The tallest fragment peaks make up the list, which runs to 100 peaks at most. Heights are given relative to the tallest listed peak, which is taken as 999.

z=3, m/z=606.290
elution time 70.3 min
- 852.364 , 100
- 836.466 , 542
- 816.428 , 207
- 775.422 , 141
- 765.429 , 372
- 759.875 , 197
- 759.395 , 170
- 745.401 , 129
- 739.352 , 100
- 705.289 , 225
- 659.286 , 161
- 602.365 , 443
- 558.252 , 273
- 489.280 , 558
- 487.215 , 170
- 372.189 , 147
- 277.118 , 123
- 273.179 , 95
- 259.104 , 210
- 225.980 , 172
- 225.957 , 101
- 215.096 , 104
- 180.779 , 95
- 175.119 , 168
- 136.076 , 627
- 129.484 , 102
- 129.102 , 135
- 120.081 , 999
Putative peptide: (+57.02)-SNIDAM(+15.99)FEAYISNLR
Est. probability: 0.75
Other possibilities: something unlisted (confidence 0.25)
Neutral mass: 1815.848 Da
Ion assignments:
120.081: imm. F
136.076: imm. Y
489.280: y4
836.466: y7
602.365: y5
765.429: y6
558.252: b5
705.289: b6
259.104: b2
487.215: b4
175.119: y1
372.189: b3
277.118: int. FE
852.364: b7

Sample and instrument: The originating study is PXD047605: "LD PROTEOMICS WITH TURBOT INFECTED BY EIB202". This one is from Scophthalmus maximus. Liver homogenised in sucrose buffer, lipid droplets purified by ultracentrifugation and washing, proteins extracted; 4D label-free LC-MS/MS on Q Exactive HF. Sample conditions: material: liver lipid droplets; time: 48 hours post-injection; treatment: PBS injection (control). Peptides were generated by digestion with trypsin. Spectra from Q Exactive HF, fragmentation method HCD.